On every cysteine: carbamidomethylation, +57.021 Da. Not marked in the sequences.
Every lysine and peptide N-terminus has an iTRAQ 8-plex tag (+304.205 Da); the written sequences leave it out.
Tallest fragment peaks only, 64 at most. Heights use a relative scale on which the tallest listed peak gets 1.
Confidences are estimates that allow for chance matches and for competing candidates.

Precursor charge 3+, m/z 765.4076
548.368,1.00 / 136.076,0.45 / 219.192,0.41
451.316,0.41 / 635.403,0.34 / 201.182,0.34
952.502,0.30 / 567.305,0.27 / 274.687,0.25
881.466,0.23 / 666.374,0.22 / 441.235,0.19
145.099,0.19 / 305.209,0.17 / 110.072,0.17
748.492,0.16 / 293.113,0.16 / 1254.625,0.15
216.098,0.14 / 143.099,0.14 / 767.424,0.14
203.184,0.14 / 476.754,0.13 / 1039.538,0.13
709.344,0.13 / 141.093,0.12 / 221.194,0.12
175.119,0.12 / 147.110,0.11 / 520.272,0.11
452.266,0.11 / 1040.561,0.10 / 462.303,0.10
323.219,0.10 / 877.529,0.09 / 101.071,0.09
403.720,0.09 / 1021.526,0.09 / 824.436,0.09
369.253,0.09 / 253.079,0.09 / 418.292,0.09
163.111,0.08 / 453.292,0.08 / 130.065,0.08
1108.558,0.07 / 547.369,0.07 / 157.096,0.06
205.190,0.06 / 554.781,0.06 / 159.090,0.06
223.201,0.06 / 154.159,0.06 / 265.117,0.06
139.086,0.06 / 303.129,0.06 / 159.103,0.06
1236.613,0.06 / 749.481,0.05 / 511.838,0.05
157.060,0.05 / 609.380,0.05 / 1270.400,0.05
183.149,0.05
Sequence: FDVTGGASSQYELSPK - firm, 99%
Mass error: -1.8 ppm
Share of listed intensity explained: 53%
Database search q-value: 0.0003
Organism: Penaeus vannamei
Neutral mass: 2293.201 Da
Ions assigned:
* 101.07 = immonium Q
* 136.08 = immonium Y
* 216.10 = int. SQ
* 265.12 = int. YE-CO
* 274.69 = y_2²⁺
* 293.11 = int. YE
* 303.13 = int. SSQ
* 451.32 = y_1
* 548.37 = y_2
* 567.31 = b_2
* 635.40 = y_3
* 666.37 = b_3
* 748.49 = y_4
* 767.42 = b_4
* 824.44 = b_5
* 877.53 = y_5
* 881.47 = b_6
* 952.50 = b_7
* 1021.53 = b_8-H2O
* 1039.54 = b_8
* 1108.56 = b_9-H2O
* 1236.61 = b_10-H2O
* 1254.63 = b_10

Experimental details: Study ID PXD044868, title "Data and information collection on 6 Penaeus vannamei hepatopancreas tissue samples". Sample species: Penaeus vannamei. Recorded for this sample: material: hepatopancreas; treatment: white spot syndrome virus infection; time: 12 h post infection. The digest was prepared with trypsin. Tandem mass spectra were obtained on Q Exactive HF.